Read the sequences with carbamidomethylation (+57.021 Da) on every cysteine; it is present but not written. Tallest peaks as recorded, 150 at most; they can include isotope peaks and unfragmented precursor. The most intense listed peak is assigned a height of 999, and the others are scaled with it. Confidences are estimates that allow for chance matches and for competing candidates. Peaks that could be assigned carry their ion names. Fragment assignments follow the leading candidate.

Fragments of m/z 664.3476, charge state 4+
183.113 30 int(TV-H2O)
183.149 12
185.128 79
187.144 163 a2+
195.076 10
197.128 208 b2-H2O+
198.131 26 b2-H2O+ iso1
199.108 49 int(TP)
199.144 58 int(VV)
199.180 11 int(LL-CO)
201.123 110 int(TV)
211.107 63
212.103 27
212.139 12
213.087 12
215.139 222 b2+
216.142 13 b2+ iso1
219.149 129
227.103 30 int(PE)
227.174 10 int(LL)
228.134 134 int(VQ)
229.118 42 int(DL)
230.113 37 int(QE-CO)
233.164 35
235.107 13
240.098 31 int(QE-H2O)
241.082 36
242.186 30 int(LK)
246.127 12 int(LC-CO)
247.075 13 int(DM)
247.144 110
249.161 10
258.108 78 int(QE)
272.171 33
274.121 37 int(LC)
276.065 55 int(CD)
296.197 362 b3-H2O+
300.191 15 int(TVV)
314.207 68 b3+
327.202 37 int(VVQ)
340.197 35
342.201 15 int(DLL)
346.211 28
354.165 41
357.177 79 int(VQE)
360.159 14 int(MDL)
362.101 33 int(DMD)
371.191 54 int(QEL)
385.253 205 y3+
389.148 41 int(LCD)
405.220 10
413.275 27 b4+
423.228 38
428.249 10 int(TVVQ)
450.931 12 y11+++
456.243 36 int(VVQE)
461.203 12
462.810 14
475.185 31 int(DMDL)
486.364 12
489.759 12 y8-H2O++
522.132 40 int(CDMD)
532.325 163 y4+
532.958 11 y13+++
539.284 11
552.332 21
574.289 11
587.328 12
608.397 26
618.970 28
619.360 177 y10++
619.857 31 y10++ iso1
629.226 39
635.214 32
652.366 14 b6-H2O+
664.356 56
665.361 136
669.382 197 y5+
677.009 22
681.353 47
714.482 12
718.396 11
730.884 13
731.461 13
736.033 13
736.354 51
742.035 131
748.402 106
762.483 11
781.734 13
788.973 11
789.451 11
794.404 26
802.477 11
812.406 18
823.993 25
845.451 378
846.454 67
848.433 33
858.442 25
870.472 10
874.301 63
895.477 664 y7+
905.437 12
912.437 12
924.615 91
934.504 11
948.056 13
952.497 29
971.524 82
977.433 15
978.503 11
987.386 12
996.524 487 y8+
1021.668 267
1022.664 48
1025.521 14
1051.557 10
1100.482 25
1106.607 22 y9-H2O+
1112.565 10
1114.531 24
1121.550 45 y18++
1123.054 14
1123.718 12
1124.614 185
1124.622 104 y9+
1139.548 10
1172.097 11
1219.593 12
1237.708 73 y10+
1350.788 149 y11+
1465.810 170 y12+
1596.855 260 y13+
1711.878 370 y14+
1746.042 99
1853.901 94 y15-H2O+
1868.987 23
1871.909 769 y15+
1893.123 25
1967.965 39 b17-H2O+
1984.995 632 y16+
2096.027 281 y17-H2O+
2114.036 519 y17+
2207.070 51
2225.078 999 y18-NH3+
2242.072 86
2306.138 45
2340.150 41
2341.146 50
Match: LTVVQELCDMDLLKTPEHFPIR
Estimated confidence: 0.99
Modifications: only the fixed ones | Precursor mass error: +0.2 ppm | Share of listed intensity explained: 71% | Cleavages seen: 17 of 21 | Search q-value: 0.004 | From protein: Vitellogenin (NEMVEDRAFT_v1g205229, A7S177) | Measured neutral mass: 2653.361 Da | Cleavage: one end was not made by the enzyme

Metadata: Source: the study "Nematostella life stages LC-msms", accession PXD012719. The sample was prepared from Nematostella vectensis. The peptides result from digestion with trypsin. The spectra were recorded on Q Exactive. These are deconvoluted peaks, so an ion of higher charge, the precursor included, can appear at its 1+ m/z.